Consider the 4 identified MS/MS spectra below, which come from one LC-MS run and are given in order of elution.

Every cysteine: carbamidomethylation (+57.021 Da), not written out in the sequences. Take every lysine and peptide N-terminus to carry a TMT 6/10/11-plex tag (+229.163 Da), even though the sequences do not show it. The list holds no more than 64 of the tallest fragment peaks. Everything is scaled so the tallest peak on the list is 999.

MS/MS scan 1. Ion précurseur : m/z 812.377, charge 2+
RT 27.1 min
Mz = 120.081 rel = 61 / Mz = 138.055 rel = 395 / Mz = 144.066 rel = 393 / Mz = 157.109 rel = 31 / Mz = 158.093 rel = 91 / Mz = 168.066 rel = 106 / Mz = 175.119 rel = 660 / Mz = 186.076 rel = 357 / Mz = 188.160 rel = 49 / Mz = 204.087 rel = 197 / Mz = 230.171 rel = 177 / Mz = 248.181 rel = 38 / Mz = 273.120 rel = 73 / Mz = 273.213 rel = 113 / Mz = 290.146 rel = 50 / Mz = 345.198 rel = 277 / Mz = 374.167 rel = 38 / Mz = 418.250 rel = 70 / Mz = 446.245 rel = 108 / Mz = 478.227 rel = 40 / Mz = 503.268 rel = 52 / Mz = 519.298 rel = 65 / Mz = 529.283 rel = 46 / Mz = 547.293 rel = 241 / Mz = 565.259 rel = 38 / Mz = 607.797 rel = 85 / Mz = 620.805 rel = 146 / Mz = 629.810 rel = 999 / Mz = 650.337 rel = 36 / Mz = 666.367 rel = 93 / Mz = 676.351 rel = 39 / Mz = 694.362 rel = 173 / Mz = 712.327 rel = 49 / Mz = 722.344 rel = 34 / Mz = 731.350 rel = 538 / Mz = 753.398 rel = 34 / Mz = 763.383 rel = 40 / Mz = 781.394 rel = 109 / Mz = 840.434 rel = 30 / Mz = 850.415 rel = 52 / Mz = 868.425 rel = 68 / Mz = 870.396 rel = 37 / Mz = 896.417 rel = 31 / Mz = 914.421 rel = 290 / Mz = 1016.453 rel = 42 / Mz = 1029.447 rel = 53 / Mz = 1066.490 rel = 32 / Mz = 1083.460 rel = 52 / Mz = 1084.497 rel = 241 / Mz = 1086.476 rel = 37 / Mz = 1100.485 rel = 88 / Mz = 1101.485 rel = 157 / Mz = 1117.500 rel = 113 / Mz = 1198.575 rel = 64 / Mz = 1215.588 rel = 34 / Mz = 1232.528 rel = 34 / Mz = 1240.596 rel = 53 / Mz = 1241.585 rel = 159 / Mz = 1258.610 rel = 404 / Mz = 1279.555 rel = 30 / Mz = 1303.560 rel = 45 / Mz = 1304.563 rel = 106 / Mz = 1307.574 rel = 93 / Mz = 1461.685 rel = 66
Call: DTTFSSTDR plus O-linked sugar of composition HexNAc1Hex1 (+365.132 Da), site not determined
Match confidence: highly likely
Close rivals: none
Ion assignments:
Mz = 120.081 rel = 61 assignment = immonium F / Mz = 138.055 rel = 395 assignment = ox HexNAc fragment / Mz = 144.066 rel = 393 assignment = ox HexNAc fragment / Mz = 157.109 rel = 31 assignment = y1-H2O / Mz = 158.093 rel = 91 assignment = y1-NH3 / Mz = 168.066 rel = 106 assignment = ox HexNAc-2H2O / Mz = 175.119 rel = 660 assignment = y1 / Mz = 186.076 rel = 357 assignment = ox HexNAc-H2O / Mz = 188.160 rel = 49 assignment = ? / Mz = 204.087 rel = 197 assignment = ox HexNAc / Mz = 230.171 rel = 177 assignment = tag ion / Mz = 248.181 rel = 38 assignment = ? / Mz = 273.120 rel = 73 assignment = y2-NH3 / Mz = 273.213 rel = 113 assignment = ? / Mz = 290.146 rel = 50 assignment = y2 / Mz = 345.198 rel = 277 assignment = b1 / Mz = 374.167 rel = 38 assignment = y3-NH3 / Mz = 418.250 rel = 70 assignment = a2 / Mz = 446.245 rel = 108 assignment = b2 / Mz = 478.227 rel = 40 assignment = y4 / Mz = 503.268 rel = 52 assignment = ? / Mz = 519.298 rel = 65 assignment = a3 / Mz = 529.283 rel = 46 assignment = b3-H2O / Mz = 547.293 rel = 241 assignment = b3 / Mz = 565.259 rel = 38 assignment = y5 / Mz = 607.797 rel = 85 assignment = ? / Mz = 620.805 rel = 146 assignment = ? / Mz = 629.810 rel = 999 assignment = Y0(2+) / Mz = 650.337 rel = 36 assignment = ? / Mz = 666.367 rel = 93 assignment = a4 / Mz = 676.351 rel = 39 assignment = b4-H2O / Mz = 694.362 rel = 173 assignment = b4 / Mz = 712.327 rel = 49 assignment = y6 / Mz = 722.344 rel = 34 assignment = ? / Mz = 731.350 rel = 538 assignment = Y1(2+) / Mz = 753.398 rel = 34 assignment = a5 / Mz = 763.383 rel = 40 assignment = b5-H2O / Mz = 781.394 rel = 109 assignment = b5 / Mz = 840.434 rel = 30 assignment = a6 / Mz = 850.415 rel = 52 assignment = b6-H2O / Mz = 868.425 rel = 68 assignment = b6 / Mz = 870.396 rel = 37 assignment = ? / Mz = 896.417 rel = 31 assignment = y8-H2O / Mz = 914.421 rel = 290 assignment = y8 / Mz = 1016.453 rel = 42 assignment = ? / Mz = 1029.447 rel = 53 assignment = ? / Mz = 1066.490 rel = 32 assignment = b8-H2O / Mz = 1083.460 rel = 52 assignment = ? / Mz = 1084.497 rel = 241 assignment = b8 / Mz = 1086.476 rel = 37 assignment = ? / Mz = 1100.485 rel = 88 assignment = ? / Mz = 1101.485 rel = 157 assignment = ? / Mz = 1117.500 rel = 113 assignment = ? / Mz = 1198.575 rel = 64 assignment = ? / Mz = 1215.588 rel = 34 assignment = ? / Mz = 1232.528 rel = 34 assignment = ? / Mz = 1240.596 rel = 53 assignment = ? / Mz = 1241.585 rel = 159 assignment = ? / Mz = 1258.610 rel = 404 assignment = Y0 / Mz = 1279.555 rel = 30 assignment = ? / Mz = 1303.560 rel = 45 assignment = ? / Mz = 1304.563 rel = 106 assignment = ? / Mz = 1307.574 rel = 93 assignment = ? / Mz = 1461.685 rel = 66 assignment = Y1

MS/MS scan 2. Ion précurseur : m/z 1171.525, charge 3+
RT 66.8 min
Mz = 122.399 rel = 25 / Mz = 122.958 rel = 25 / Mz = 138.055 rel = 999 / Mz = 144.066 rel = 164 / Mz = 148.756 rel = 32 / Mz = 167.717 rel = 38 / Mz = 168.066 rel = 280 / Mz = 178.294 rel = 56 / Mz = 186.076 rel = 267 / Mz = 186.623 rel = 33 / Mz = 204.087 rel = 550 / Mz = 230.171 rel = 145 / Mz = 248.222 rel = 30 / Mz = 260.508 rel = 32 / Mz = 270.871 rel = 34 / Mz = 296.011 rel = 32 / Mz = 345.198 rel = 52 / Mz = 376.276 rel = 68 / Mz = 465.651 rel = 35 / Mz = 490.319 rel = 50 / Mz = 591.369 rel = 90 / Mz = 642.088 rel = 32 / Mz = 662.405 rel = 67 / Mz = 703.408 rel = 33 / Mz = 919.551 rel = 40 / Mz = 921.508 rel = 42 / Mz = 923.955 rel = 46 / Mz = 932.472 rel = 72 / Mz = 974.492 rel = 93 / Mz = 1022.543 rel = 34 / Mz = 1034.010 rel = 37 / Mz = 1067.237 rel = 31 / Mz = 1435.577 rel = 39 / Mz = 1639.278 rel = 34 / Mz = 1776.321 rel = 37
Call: DYGNYTCVATNK, glycosylated (about 1648 Da of glycan, composition uncertain), taking the precursor as the M+1 isotope peak
Match confidence: highly likely
Close rivals: none
Ion assignments:
Mz = 122.399 rel = 25 assignment = ? / Mz = 122.958 rel = 25 assignment = ? / Mz = 138.055 rel = 999 assignment = ox HexNAc fragment / Mz = 144.066 rel = 164 assignment = ox HexNAc fragment / Mz = 148.756 rel = 32 assignment = ? / Mz = 167.717 rel = 38 assignment = ? / Mz = 168.066 rel = 280 assignment = ox HexNAc-2H2O / Mz = 178.294 rel = 56 assignment = ? / Mz = 186.076 rel = 267 assignment = ox HexNAc-H2O / Mz = 186.623 rel = 33 assignment = ? / Mz = 204.087 rel = 550 assignment = ox HexNAc / Mz = 230.171 rel = 145 assignment = tag ion / Mz = 248.222 rel = 30 assignment = ? / Mz = 260.508 rel = 32 assignment = ? / Mz = 270.871 rel = 34 assignment = ? / Mz = 296.011 rel = 32 assignment = ? / Mz = 345.198 rel = 52 assignment = b1 / Mz = 376.276 rel = 68 assignment = y1 / Mz = 465.651 rel = 35 assignment = ? / Mz = 490.319 rel = 50 assignment = y2 / Mz = 591.369 rel = 90 assignment = y3 / Mz = 642.088 rel = 32 assignment = ? / Mz = 662.405 rel = 67 assignment = y4 / Mz = 703.408 rel = 33 assignment = ? / Mz = 919.551 rel = 40 assignment = ? / Mz = 921.508 rel = 42 assignment = y6 / Mz = 923.955 rel = 46 assignment = ? / Mz = 932.472 rel = 72 assignment = Y0(2+) / Mz = 974.492 rel = 93 assignment = ? / Mz = 1022.543 rel = 34 assignment = y7 / Mz = 1034.010 rel = 37 assignment = Y1(2+) / Mz = 1067.237 rel = 31 assignment = ? / Mz = 1435.577 rel = 39 assignment = ? / Mz = 1639.278 rel = 34 assignment = ? / Mz = 1776.321 rel = 37 assignment = ?

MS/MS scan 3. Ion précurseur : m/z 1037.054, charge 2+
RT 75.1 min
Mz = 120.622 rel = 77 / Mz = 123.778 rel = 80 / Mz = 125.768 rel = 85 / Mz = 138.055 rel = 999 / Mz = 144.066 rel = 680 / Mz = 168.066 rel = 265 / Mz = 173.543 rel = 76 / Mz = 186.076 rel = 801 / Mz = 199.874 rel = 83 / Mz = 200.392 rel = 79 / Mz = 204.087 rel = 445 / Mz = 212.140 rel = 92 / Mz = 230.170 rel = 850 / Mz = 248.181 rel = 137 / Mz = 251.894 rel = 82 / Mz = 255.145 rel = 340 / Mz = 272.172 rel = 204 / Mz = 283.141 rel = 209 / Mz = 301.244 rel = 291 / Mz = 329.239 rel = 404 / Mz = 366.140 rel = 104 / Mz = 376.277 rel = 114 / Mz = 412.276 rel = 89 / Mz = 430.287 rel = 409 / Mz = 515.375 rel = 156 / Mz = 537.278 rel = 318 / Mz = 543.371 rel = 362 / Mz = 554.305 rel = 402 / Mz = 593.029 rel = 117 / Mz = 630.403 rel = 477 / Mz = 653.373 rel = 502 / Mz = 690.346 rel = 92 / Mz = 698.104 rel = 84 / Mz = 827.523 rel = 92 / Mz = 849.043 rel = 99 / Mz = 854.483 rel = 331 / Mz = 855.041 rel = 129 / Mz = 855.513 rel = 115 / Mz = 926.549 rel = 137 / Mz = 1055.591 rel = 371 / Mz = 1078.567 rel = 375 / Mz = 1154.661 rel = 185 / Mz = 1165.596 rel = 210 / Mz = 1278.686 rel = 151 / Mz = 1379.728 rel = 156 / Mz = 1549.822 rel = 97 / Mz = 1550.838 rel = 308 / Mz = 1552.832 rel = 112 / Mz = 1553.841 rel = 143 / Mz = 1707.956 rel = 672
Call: VTISPGAAEVPGQPR, carrying O-linked sugar of composition HexNAc1Hex1 (+365.132 Da) at an undetermined site
Match confidence: highly likely
Close rivals: none
Ion assignments:
Mz = 120.622 rel = 77 assignment = ? / Mz = 123.778 rel = 80 assignment = ? / Mz = 125.768 rel = 85 assignment = ? / Mz = 138.055 rel = 999 assignment = ox HexNAc fragment / Mz = 144.066 rel = 680 assignment = ox HexNAc fragment / Mz = 168.066 rel = 265 assignment = ox HexNAc-2H2O / Mz = 173.543 rel = 76 assignment = ? / Mz = 186.076 rel = 801 assignment = ox HexNAc-H2O / Mz = 199.874 rel = 83 assignment = ? / Mz = 200.392 rel = 79 assignment = ? / Mz = 204.087 rel = 445 assignment = ox HexNAc / Mz = 212.140 rel = 92 assignment = ? / Mz = 230.170 rel = 850 assignment = tag ion / Mz = 248.181 rel = 137 assignment = ? / Mz = 251.894 rel = 82 assignment = ? / Mz = 255.145 rel = 340 assignment = y2-NH3 / Mz = 272.172 rel = 204 assignment = y2 / Mz = 283.141 rel = 209 assignment = PGQ internal / Mz = 301.244 rel = 291 assignment = a1 / Mz = 329.239 rel = 404 assignment = b1 / Mz = 366.140 rel = 104 assignment = ox HexHexNAc / Mz = 376.277 rel = 114 assignment = ? / Mz = 412.276 rel = 89 assignment = b2-H2O / Mz = 430.287 rel = 409 assignment = b2 / Mz = 515.375 rel = 156 assignment = a3 / Mz = 537.278 rel = 318 assignment = y5-NH3 / Mz = 543.371 rel = 362 assignment = b3 / Mz = 554.305 rel = 402 assignment = y5 / Mz = 593.029 rel = 117 assignment = ? / Mz = 630.403 rel = 477 assignment = b4 / Mz = 653.373 rel = 502 assignment = y6 / Mz = 690.346 rel = 92 assignment = ? / Mz = 698.104 rel = 84 assignment = ? / Mz = 827.523 rel = 92 assignment = a7 / Mz = 849.043 rel = 99 assignment = ? / Mz = 854.483 rel = 331 assignment = Y0(2+) / Mz = 855.041 rel = 129 assignment = ? / Mz = 855.513 rel = 115 assignment = b7 / Mz = 926.549 rel = 137 assignment = b8 / Mz = 1055.591 rel = 371 assignment = b9 / Mz = 1078.567 rel = 375 assignment = y11 / Mz = 1154.661 rel = 185 assignment = b10 / Mz = 1165.596 rel = 210 assignment = y12 / Mz = 1278.686 rel = 151 assignment = y13 / Mz = 1379.728 rel = 156 assignment = y14 / Mz = 1549.822 rel = 97 assignment = ? / Mz = 1550.838 rel = 308 assignment = ? / Mz = 1552.832 rel = 112 assignment = ? / Mz = 1553.841 rel = 143 assignment = ? / Mz = 1707.956 rel = 672 assignment = Y0

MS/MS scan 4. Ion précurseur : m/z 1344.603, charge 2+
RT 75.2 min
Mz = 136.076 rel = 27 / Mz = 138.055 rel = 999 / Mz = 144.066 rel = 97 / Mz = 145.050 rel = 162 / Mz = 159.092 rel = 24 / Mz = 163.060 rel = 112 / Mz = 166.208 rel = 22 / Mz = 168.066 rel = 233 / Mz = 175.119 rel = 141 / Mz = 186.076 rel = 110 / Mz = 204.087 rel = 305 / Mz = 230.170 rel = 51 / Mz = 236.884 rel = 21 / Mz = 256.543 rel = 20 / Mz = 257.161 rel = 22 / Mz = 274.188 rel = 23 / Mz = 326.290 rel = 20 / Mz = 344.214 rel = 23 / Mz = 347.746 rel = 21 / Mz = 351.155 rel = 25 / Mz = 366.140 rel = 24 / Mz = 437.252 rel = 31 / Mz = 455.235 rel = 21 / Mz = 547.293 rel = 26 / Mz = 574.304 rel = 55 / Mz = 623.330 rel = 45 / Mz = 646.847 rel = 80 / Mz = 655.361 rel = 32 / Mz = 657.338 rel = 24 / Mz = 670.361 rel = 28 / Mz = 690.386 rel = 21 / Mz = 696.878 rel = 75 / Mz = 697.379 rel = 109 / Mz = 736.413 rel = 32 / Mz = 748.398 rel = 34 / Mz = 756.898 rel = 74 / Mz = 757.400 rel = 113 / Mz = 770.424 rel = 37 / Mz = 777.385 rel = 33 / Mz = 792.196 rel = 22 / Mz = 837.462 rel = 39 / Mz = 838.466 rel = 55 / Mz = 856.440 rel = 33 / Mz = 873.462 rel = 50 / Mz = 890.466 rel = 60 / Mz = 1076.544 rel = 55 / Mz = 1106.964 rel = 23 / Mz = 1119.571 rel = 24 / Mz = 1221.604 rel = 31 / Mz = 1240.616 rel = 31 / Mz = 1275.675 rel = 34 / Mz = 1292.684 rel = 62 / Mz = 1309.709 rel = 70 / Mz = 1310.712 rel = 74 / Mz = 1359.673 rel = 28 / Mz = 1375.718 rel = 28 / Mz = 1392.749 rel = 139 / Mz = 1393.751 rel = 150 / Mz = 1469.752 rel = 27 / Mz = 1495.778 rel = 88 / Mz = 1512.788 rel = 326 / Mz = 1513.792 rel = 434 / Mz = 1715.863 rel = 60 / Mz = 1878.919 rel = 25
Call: N[Glycan:HexNAc2Hex6]ETIWYVR
Match confidence: highly likely
Close rivals: none
Chemical formula: C110[13C]4H179N16[15N]O56 | Protein's organism: Mus musculus
Ion assignments:
Mz = 136.076 rel = 27 assignment = immonium Y / Mz = 138.055 rel = 999 assignment = ox HexNAc fragment / Mz = 144.066 rel = 97 assignment = ox HexNAc fragment / Mz = 145.050 rel = 162 assignment = ? / Mz = 159.092 rel = 24 assignment = immonium W / Mz = 163.060 rel = 112 assignment = ? / Mz = 166.208 rel = 22 assignment = ? / Mz = 168.066 rel = 233 assignment = ox HexNAc-2H2O / Mz = 175.119 rel = 141 assignment = y1 / Mz = 186.076 rel = 110 assignment = ox HexNAc-H2O / Mz = 204.087 rel = 305 assignment = ox HexNAc / Mz = 230.170 rel = 51 assignment = tag ion / Mz = 236.884 rel = 21 assignment = ? / Mz = 256.543 rel = 20 assignment = ? / Mz = 257.161 rel = 22 assignment = y2-NH3 / Mz = 274.188 rel = 23 assignment = y2 / Mz = 326.290 rel = 20 assignment = ? / Mz = 344.214 rel = 23 assignment = b1 / Mz = 347.746 rel = 21 assignment = ? / Mz = 351.155 rel = 25 assignment = ? / Mz = 366.140 rel = 24 assignment = ox HexHexNAc / Mz = 437.252 rel = 31 assignment = y3 / Mz = 455.235 rel = 21 assignment = ? / Mz = 547.293 rel = 26 assignment = ? / Mz = 574.304 rel = 55 assignment = b3 / Mz = 623.330 rel = 45 assignment = y4 / Mz = 646.847 rel = 80 assignment = ? / Mz = 655.361 rel = 32 assignment = Y0(2+) / Mz = 657.338 rel = 24 assignment = ? / Mz = 670.361 rel = 28 assignment = b4-NH3 / Mz = 690.386 rel = 21 assignment = ? / Mz = 696.878 rel = 75 assignment = ? / Mz = 697.379 rel = 109 assignment = ? / Mz = 736.413 rel = 32 assignment = y5 / Mz = 748.398 rel = 34 assignment = ? / Mz = 756.898 rel = 74 assignment = Y1(2+) / Mz = 757.400 rel = 113 assignment = Y1(2+) 13C / Mz = 770.424 rel = 37 assignment = ? / Mz = 777.385 rel = 33 assignment = ? / Mz = 792.196 rel = 22 assignment = ? / Mz = 837.462 rel = 39 assignment = y6 / Mz = 838.466 rel = 55 assignment = ? / Mz = 856.440 rel = 33 assignment = b5-NH3 / Mz = 873.462 rel = 50 assignment = b5 / Mz = 890.466 rel = 60 assignment = ? / Mz = 1076.544 rel = 55 assignment = ? / Mz = 1106.964 rel = 23 assignment = ? / Mz = 1119.571 rel = 24 assignment = ? / Mz = 1221.604 rel = 31 assignment = ? / Mz = 1240.616 rel = 31 assignment = ? / Mz = 1275.675 rel = 34 assignment = ? / Mz = 1292.684 rel = 62 assignment = ? / Mz = 1309.709 rel = 70 assignment = Y0 / Mz = 1310.712 rel = 74 assignment = Y0 13C / Mz = 1359.673 rel = 28 assignment = ? / Mz = 1375.718 rel = 28 assignment = ? / Mz = 1392.749 rel = 139 assignment = ? / Mz = 1393.751 rel = 150 assignment = ? / Mz = 1469.752 rel = 27 assignment = ? / Mz = 1495.778 rel = 88 assignment = ? / Mz = 1512.788 rel = 326 assignment = Y1 / Mz = 1513.792 rel = 434 assignment = Y1 13C / Mz = 1715.863 rel = 60 assignment = Y2 / Mz = 1878.919 rel = 25 assignment = ?

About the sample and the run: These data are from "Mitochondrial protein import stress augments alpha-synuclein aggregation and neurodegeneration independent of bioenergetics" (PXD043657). The sample was prepared from Mus musculus. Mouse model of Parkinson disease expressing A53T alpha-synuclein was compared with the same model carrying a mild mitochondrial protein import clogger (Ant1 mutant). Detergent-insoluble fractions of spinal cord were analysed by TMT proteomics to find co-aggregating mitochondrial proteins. The sample: material: spinal cord, Triton X-100 insoluble fraction; extract: 0.5% Triton X-100 insoluble fraction. Peptides were produced with trypsin as the protease. MS/MS acquired on Orbitrap Fusion Lumos.